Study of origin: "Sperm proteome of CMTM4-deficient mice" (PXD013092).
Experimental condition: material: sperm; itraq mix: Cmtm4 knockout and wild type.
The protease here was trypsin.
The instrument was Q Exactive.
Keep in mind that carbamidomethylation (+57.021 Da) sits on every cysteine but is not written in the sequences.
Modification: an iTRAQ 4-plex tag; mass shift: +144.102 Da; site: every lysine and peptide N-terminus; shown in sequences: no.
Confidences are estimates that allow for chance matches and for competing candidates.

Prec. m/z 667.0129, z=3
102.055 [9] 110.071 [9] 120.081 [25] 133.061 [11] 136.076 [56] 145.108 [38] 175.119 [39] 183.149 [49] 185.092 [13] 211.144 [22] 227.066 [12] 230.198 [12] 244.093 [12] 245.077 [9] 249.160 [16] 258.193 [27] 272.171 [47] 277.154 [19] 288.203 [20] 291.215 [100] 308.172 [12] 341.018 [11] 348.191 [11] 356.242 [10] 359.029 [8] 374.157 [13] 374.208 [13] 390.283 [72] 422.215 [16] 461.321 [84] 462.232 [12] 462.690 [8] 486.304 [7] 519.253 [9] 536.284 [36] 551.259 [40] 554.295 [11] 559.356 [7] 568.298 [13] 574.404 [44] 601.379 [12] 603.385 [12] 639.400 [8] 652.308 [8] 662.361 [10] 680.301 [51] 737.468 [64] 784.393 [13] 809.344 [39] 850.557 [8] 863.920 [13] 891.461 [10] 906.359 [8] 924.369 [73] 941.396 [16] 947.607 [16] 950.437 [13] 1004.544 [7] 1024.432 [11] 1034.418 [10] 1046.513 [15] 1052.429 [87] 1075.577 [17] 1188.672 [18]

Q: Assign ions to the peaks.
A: 291.215 is y1 +K; 390.283 is y2 +V; 461.321 is y3 +A; 574.404 is y4 +L; 737.468 is y5 +Y; 850.557 is y6 +I; 947.607 is y7 +P; 308.172 is b1 +Y; 422.215 is b3 +GG; 551.259 is b4 +E; 680.301 is b5 +E; 809.344 is b6 +E; 924.369 is b7 +D; 1052.429 is b8 +Q; 906.359 is b7-H2O; 1034.418 is b8-H2O; 652.308 is a5; 1024.432 is a8; 183.149 is PI-CO internal; 211.144 is PI internal; 227.066 is ED-H2O internal; 244.093 is DQ internal; 245.077 is ED internal; 249.160 is IY-CO internal; 277.154 is IY internal; 348.191 is YLA internal; 374.208 is PIY internal; 102.055 is E immonium; 136.076 is Y immonium; 145.108 is intact tag

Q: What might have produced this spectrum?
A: YGGEEEDQPIYLAVK
Posterior probability: 0.99